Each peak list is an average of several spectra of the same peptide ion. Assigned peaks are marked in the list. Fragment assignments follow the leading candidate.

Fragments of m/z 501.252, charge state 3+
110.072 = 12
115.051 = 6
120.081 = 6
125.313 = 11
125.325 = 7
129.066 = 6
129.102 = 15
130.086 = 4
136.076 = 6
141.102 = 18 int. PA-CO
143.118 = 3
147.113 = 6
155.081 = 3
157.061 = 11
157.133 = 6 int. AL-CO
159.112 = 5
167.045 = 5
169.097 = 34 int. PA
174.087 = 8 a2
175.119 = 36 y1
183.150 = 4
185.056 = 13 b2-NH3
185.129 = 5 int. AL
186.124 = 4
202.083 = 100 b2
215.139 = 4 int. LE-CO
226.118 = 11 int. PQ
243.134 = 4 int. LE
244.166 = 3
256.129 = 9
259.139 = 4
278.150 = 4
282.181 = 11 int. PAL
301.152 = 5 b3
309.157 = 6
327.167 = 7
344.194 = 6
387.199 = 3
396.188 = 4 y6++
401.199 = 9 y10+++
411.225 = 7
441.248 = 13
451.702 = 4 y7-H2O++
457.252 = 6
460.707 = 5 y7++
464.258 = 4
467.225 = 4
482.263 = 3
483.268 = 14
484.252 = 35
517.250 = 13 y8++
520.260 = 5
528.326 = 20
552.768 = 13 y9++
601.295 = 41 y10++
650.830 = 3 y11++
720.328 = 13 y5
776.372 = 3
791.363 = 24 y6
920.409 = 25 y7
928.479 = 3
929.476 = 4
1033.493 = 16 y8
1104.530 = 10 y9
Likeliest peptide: SNVPALEAC(cam)PQK(diox)R - 99%
Bonds covered: 8 of 12 | Order not shown by the fragments: S1-N2, C9-K12

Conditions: Organism of origin: Escherichia coli. Ions fragmented via HCD.